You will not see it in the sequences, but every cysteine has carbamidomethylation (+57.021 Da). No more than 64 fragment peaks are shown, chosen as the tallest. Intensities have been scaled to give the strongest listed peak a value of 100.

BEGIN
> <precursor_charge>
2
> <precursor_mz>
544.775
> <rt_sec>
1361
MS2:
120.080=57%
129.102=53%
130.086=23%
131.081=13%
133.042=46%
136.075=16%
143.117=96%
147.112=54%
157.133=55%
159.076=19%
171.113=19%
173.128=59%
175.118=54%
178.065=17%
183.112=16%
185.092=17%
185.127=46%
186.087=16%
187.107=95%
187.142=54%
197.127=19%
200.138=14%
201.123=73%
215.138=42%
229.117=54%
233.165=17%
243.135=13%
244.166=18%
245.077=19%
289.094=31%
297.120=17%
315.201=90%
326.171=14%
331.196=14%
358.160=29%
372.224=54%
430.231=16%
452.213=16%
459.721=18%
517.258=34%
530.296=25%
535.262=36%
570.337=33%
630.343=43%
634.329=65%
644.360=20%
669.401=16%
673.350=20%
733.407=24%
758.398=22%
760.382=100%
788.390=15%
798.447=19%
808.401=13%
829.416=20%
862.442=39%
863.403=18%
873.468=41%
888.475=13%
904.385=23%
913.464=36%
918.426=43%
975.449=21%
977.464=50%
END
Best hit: GICQLSDPAK (99%)
Modifications: only the fixed ones
Chemical formula: C45H77N13O16S
Bond coverage: 7 of 9
Protein match: Uncharacterized protein F44E2.4 (F44E2.4, P34434)
Location: 896-905
Measured neutral mass: 1087.535 Da
Order not fixed by the main ion series: G1-I2, P8-A9
Peak labels: 143.117 is a2, 315.201 is y3, 201.123 is y2-NH3, 147.112 is y1, 129.102 is y1-H2O, 133.042 is imm(C(cam)), 918.426 is y8, 630.343 is y6, 517.258 is y5, 130.086 is y1-NH3, 758.398 is y7, 171.113 is b2, 459.721 is y8 2+, 430.231 is y4, 200.138 is y2-H2O

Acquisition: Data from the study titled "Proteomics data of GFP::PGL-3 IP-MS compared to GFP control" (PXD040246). The sample originates from Caenorhabditis elegans. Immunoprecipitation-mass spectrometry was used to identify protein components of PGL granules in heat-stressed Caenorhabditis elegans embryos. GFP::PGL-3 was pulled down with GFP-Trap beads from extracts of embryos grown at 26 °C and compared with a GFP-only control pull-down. Recorded for this sample: material: embryos; treatment: heat stress (26 °C); extract: GFP-Trap immunoprecipitation. The enzyme used for digestion was trypsin. Spectra were recorded on Orbitrap Exploris 480 using HCD fragmentation.